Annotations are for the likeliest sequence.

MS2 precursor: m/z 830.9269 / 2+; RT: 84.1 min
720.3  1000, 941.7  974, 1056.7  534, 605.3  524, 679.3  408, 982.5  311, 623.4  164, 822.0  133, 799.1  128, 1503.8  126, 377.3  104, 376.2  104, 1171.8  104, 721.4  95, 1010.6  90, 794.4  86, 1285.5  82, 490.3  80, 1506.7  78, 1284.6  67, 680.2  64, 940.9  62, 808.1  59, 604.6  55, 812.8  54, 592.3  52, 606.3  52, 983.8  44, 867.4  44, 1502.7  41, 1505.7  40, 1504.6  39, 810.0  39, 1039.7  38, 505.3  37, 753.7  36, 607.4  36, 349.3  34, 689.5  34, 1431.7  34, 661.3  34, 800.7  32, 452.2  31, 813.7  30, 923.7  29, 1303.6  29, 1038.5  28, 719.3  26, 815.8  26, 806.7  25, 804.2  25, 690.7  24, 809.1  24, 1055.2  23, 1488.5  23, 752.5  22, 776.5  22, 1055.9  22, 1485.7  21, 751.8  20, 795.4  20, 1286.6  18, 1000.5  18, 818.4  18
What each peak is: 376.2 y1 +K[TMT6plex], 505.3 y2 +E, 592.3 y3 +S, 679.3 y4 +S, 794.4 y5 +D, 941.7 y6 +F, 1056.7 y7 +N[Deamidated], 1284.6 y9 +LD, 377.3 b1 +[TMT6plex]-F, 490.3 b2 +L, 605.3 b3 +D, 720.3 b4 +N[Deamidated], 867.4 b5 +F, 982.5 b6 +D, 1285.5 b9 +SSE, 661.3 y4-H2O, 776.5 y5-H2O, 1038.5 y7-H2O, 349.3 a1, 822.0 precursor-H2O²⁺, 606.3 b3 M+1, 680.2 y4 M+1, 721.4 b4 M+1, 795.4 y5 M+1, 1286.6 b9 M+1
Match: [TMT6plex]-FLDN[Deamidated]FDSSEK[TMT6plex], probability 0.99
Molecular formula: C69[13C]8H115N13[15N]2O25 | Matched intensity: 74% | Measured neutral mass: 1659.839 Da | Residues the ladder does not order: none

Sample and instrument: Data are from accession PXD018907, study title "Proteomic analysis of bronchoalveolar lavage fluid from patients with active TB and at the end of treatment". Source species: Homo sapiens. Recorded for this sample: material: bronchoalveolar lavage fluid supernatant; mixed groups: active TB pretreatment and end of treatment in one TMT set; extract: albumin and IgG depleted, C18 StageTip fractionated peptides; fraction: fraction 3. Digestion of the proteins employed trypsin. MS/MS on Orbitrap Fusion Lumos, fragmentation by CID. Expect fragment mass errors of up to 0.5 m/z.